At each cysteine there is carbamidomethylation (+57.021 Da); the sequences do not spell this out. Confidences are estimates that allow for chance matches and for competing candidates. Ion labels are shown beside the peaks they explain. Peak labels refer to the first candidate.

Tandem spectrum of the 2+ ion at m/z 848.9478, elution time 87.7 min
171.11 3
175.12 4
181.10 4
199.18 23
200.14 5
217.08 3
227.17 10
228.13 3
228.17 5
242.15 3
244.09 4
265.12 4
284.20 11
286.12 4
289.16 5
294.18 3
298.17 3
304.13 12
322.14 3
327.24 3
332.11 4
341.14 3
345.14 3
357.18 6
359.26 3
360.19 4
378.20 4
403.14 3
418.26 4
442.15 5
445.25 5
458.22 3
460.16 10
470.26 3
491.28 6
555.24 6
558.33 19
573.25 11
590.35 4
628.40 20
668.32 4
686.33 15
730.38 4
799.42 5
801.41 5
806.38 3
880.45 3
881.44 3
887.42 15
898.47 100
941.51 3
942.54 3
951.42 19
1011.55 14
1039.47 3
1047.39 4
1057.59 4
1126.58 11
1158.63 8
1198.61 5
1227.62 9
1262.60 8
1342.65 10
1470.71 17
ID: none found
Neutral mass: 1695.881 Da

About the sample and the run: Proteins were subjected to digestion with trypsin. Acquired on Q Exactive.